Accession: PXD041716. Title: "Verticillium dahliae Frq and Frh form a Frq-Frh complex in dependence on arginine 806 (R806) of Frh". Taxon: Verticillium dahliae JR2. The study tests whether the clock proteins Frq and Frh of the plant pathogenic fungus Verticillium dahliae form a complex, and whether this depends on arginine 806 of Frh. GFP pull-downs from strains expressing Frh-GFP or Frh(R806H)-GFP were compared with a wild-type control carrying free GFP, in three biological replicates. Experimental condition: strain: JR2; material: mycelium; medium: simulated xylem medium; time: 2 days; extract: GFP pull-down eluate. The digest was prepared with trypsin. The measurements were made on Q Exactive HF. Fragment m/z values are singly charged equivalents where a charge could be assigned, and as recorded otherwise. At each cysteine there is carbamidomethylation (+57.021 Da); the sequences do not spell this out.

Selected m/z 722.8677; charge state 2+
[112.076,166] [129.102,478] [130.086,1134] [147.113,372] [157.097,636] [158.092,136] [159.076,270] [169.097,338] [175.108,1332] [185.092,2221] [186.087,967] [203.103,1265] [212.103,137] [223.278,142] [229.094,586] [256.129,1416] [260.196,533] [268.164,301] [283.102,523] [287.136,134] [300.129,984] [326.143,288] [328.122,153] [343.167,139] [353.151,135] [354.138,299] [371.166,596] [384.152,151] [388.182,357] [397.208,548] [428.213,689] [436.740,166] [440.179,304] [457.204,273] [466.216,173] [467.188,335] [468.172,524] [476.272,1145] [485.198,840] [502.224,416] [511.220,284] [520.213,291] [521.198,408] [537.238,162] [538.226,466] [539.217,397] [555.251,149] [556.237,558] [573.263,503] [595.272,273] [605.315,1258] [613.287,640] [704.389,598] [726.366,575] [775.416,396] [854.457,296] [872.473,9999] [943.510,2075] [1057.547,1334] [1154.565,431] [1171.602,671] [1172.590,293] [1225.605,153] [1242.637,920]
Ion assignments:
  129.102 y1-18
  130.086 y1-17
  147.113 y1
  158.092 AN-28 internal
  169.097 AP internal
  175.108 a2
  185.092 b2-18
  186.087 AN internal
  203.103 b2
  229.094 NN internal
  256.129 b3-18
  260.196 y2
  268.164 PAV internal
  287.136 TAN internal
  300.129 ANN internal
  371.166 ANNA internal
  388.182 b4
  397.208 PAVE internal
  436.740 y8^2+
  476.272 y4
  485.198 b5-17
  502.224 b5
  555.251 b6-18
  556.237 b6-17
  573.263 b6
  605.315 y5
  613.287 PAVESE internal
  704.389 y6
  775.416 y7
  854.457 y8-18
  872.473 y8
  943.510 y9
  1057.547 y10
  1154.565 y11-17
  1171.602 y11
  1225.605 y12-17
  1242.637 y12
Putative peptide: TTANNAPAVESELK - 99%
Modified residues: none | Theoretical neutral mass: 1443.7205 Da | Error: +0.2 ppm | Explained intensity: 81% | Bonds covered: 11 of 13 | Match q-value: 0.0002 | Protein match: Uncharacterized protein (BJF96_g1125, A0A2J8F6R5) | Residues: 295-308 | Protein's organism: Verticillium dahliae | Measured neutral mass: 1443.721 Da | Order not fixed by the main ion series: S11-E12